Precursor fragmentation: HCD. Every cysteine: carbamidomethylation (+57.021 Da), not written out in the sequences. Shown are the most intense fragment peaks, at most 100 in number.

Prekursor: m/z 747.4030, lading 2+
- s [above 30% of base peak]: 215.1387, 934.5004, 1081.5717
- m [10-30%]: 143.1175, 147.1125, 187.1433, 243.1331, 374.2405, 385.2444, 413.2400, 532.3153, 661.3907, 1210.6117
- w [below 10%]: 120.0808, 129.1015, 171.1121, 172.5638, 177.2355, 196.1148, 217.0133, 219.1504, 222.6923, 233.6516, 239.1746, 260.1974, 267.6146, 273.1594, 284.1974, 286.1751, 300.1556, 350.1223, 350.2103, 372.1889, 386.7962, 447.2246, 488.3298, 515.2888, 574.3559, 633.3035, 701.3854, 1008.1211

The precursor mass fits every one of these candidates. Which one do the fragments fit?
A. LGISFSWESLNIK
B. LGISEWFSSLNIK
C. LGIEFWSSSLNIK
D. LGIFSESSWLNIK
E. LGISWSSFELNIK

Candidate C. Matches among the b and y ions: 7 for A, 8 for B, 11 for C, 6 for D and 6 for E.

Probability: 99%
Peak identities:
| m/z | ion |
|---|---|
| 934.5004 | y8 |
| 1081.5717 | y9 |
| 215.1387 | internal IE-28 |
| 661.3907 | y6 |
| 1210.6117 | y10 |
| 413.2400 | b4 |
| 374.2405 | y3 |
| 243.1331 | internal IE |
| 385.2444 | a4 |
| 147.1125 | y1 |
| 143.1175 | a2 |
| 574.3559 | y5 |
| 300.1556 | internal GIE |
| 284.1974 | b3 |
| 447.2246 | internal GIEF |
| 171.1121 | b2 |
| 260.1974 | y2 |
| 120.0808 | imm. F |
| 129.1015 | y1-18 |